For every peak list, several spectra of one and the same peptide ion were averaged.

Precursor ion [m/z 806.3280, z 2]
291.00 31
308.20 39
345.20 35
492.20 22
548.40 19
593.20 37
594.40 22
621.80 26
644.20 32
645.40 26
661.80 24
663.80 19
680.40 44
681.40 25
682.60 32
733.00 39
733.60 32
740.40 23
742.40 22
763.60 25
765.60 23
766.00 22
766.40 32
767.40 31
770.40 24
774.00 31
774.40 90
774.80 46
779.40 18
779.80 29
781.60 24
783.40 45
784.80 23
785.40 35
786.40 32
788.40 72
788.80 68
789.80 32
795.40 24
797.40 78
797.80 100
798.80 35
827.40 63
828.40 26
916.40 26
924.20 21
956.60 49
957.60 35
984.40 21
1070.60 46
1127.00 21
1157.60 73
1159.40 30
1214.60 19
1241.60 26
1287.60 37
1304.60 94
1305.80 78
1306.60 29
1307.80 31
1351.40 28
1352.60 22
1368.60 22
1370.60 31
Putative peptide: FC(cam)FSNEM(ox)STM(ox)TPK
Match confidence: 0.99
Modifications: carbamidomethylation on C2, oxidation on M7 and oxidation on M10; Monoisotopic mass: 1610.6415 Da; Matched intensity: 31%; Bonds covered: 10 of 12; Residues whose order the peaks leave open: S8-T9, P12-K13
Fragment ions: 345.20 y3+, 492.20 y4+, 680.40 y6+, 827.40 y7+, 956.60 y8+, 1070.60 y9+, 1157.60 y10+, 1304.60 y11+, 733.00 y12++, 308.20 b2+, 785.40 b6+, 1368.60 b11+, 797.40 prec-H2O++, 681.40 y6+ isotope, 828.40 y7+ isotope, 957.60 y8+ isotope

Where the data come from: Biological source: Danio rerio. Fragmentation was carried out by CID. Fragment masses are of low resolution, good to about 0.5 m/z.